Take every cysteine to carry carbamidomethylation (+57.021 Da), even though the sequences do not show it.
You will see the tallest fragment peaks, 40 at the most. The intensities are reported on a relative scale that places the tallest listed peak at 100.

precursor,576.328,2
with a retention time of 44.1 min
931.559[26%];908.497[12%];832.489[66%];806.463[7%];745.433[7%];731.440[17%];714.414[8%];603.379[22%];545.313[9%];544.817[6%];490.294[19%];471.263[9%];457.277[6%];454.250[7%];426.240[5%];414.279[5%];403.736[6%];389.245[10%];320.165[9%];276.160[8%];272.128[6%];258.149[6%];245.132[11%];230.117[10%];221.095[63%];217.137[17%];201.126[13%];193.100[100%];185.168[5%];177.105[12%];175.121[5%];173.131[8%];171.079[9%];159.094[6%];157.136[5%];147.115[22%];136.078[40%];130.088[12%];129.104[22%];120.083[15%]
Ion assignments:
- y1-H2O, 129.104
- y1-NH3, 130.088
- Y immonium, 136.078
- y1, 147.115
- int VT-CO, 173.131
- a2, 193.100
- int VT, 201.126
- b2, 221.095
- int TQ, 230.117
- y2-H2O, 258.149
- y2, 276.160
- b3, 320.165
- y3, 389.245
- y8-H2O++, 457.277
- y4, 490.294
- y5, 603.379
- y6-NH3, 714.414
- y6, 731.440
- y7, 832.489
- y8, 931.559
Matches: {"GYVTQLTLEK": 0.99}
Modified residues: none
Cleavages seen: 8 of 9
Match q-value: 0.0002
Residues whose order the peaks leave open: G1-Y2

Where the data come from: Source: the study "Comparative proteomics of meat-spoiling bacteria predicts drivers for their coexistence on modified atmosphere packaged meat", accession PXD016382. Conditions of this sample: material: bacterial cells; medium: meat simulation medium; time: exponential growth phase. The protease used was trypsin. Instrument: Q Exactive HF-X, HCD.